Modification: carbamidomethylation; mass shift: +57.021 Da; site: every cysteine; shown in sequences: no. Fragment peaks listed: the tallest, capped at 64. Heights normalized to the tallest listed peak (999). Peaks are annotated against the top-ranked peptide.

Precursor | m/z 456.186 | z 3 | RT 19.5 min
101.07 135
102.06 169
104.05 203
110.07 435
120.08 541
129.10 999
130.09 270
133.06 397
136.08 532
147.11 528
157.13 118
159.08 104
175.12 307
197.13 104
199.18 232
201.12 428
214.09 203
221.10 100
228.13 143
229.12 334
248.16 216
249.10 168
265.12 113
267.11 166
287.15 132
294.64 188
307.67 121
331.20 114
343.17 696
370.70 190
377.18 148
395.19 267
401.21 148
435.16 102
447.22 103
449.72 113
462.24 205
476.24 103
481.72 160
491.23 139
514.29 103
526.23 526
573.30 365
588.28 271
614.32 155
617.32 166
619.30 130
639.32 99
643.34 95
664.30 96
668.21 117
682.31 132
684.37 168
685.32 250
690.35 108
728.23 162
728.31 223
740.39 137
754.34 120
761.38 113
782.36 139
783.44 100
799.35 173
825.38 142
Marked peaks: 147.11 = y1, 248.16 = y2, 395.19 = y3, 526.23 = y4, 639.32 = y5, 754.34 = y6, 825.38 = y7, 481.72 = y8++, 728.23 = b6, 129.10 = y1-H2O, 130.09 = y1-NH3, 331.20 = y3-CH4SO, 462.24 = y4-CH4SO, 690.35 = y6-CH4SO, 761.38 = y7-CH4SO, 449.72 = y8-CH4SO++, 102.06 = immonium E, 104.05 = immonium M, 110.07 = immonium H
Best candidate: DCEHADIMM(ox)TK, fairly confident
Modifications: oxidation on M9
Monoisotopic mass: 1365.5363 Da
Intensity explained: 35%
Cleavages seen: 8 of 10
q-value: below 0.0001
Precursor neutral mass: 1365.536 Da
Residues whose order the peaks leave open: D1-E3

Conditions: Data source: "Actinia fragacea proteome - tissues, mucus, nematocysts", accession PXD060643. Species of origin: Actinia fragacea. Protease used: trypsin. The data come from Q Exactive HF.